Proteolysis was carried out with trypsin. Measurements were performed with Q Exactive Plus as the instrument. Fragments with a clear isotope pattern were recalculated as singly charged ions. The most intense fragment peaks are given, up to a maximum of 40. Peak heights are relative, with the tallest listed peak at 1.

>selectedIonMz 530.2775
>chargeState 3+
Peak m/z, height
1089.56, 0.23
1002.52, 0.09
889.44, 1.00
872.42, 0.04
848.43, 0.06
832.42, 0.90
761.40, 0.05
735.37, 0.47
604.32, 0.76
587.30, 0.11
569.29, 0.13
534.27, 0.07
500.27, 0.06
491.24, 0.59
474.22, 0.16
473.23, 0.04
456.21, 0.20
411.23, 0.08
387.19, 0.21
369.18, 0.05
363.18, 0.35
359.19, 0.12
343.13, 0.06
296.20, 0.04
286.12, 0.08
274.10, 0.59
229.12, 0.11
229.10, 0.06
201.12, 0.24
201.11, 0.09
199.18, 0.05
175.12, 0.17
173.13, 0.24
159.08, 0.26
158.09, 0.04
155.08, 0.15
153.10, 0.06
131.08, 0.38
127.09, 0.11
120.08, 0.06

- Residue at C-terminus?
  That is arginine (R).

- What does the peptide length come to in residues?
  It contains 15 residues.

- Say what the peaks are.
  127.09 is int(GP-CO); 131.08 is a2; 155.08 is int(GP); 158.09 is y1-NH3; 159.08 is b2; 173.13 is int(IS-CO); 175.12 is y1; 201.11 is int(PM-CO); 201.12 is int(IS); 229.10 is int(PM); 229.12 is int(DL); 274.10 is b3; 286.12 is int(GPM); 359.19 is a4; 363.18 is y3; 369.18 is b4-H2O; 387.19 is b4; 473.23 is y4-H2O; 474.22 is y4-NH3; 491.24 is y4; 500.27 is b5; 569.29 is b6-H2O; 587.30 is b6; 604.32 is y5; 735.37 is y6; 832.42 is y7; 872.42 is y8-NH3; 889.44 is y8; 1002.52 is y9; 1089.56 is y10

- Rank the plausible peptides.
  {"SADLISIGPMLQGMR": "99%"}

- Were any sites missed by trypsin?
  There are none.

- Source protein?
  Phosphate acetyltransferase (DN595_02365, A0AB37VNK8), residues 669 to 683 (not unique: other genes encoding it, 8).

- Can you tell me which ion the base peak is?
  m/z 889.44 corresponds to y8, i.e. the last 8 residues (GPMLQGMR), charge 1+.